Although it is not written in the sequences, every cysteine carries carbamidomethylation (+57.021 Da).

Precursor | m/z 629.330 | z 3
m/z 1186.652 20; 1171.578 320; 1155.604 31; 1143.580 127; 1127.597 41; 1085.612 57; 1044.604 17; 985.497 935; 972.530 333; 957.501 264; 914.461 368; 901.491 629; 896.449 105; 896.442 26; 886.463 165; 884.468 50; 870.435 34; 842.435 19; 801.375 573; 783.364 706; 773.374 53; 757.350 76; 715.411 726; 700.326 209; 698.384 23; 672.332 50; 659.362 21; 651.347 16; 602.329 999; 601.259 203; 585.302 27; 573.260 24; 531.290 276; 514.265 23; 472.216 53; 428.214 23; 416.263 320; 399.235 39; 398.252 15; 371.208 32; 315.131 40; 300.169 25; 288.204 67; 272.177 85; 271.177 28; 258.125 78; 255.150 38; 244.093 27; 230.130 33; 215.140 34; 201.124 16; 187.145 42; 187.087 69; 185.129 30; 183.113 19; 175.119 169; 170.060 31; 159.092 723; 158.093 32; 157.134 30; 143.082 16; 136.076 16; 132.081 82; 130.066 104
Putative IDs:
  RGEEEVTLAWLADQLR 99%
Modifications: none | Cleavages seen: 12 of 15 | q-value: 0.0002
Ion assignments:
y1: 175.119
y2: 288.204
y3: 416.263
y4: 531.290
y5: 602.329
y6: 715.411
y7: 901.491
y8: 972.530
y9: 1085.612
y10: 1186.652
b4: 472.216
b5: 601.259
b6: 700.326
b7: 801.375
b8: 914.461
b9: 985.497
b10: 1171.578
y1-NH3: 158.093
y2-NH3: 271.177
y3-H2O: 398.252
y3-NH3: 399.235
y4-NH3: 514.265
y5-NH3: 585.302
y6-NH3: 698.384
y7-NH3: 884.468
b7-H2O: 783.364
b8-H2O: 896.449
a5: 573.260
a6: 672.332
a8: 886.463
a9: 957.501
a10: 1143.580
internal LA-CO: 157.134
internal VT-H2O: 183.113
internal LA: 185.129
internal TL-CO: 187.145
internal VT: 201.124
internal TL: 215.140
internal AW-CO: 230.130
internal DQ: 244.093
internal AW: 258.125
internal WL-CO: 272.177
internal WL: 300.169
internal ADQ: 315.131
internal LAW: 371.208
internal LADQ: 428.214
immonium W: 159.092

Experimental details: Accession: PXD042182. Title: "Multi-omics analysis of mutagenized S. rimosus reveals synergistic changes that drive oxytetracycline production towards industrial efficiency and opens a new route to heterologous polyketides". The specimen is from Streptomyces rimosus subsp. rimosus. Sample conditions: material: cells. Proteins were proteolysed with trypsin. Measured on Q Exactive HF. Where isotope peaks gave a fragment's charge, it was converted to its singly charged m/z.